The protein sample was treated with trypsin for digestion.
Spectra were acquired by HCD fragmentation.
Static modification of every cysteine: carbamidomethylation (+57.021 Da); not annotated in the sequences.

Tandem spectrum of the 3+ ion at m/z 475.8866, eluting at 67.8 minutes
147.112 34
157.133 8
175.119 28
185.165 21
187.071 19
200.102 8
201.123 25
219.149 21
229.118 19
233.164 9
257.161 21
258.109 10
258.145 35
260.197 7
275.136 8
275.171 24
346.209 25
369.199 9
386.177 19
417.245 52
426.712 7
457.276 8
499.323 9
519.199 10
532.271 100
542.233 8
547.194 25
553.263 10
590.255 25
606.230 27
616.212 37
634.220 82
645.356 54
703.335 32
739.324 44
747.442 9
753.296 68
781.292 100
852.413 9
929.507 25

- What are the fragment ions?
  147.11 y1
275.17 y2
346.21 y3
417.25 y4
532.27 y5
645.36 y6
547.19 b4
634.22 b5
781.29 b6
257.16 y2-H2O
258.15 y2-NH3
616.21 b5-H2O
519.20 a4
606.23 a5
753.30 a6
187.07 internal DA
200.10 internal AQ
201.12 internal LD-CO
229.12 internal LD
258.11 internal DAA

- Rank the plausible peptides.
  {"N(deam)RDCSFLDAAQK": "secure"}

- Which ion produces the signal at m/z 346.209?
  That's y3 at m/z 346.209, in other words the last 3 residues (AQK), charge 1+.

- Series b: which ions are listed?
  b4, b5 and b6.

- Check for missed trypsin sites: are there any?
  1 found, after R2.

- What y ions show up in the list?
  y1, y2, y3, y4, y5 and y6.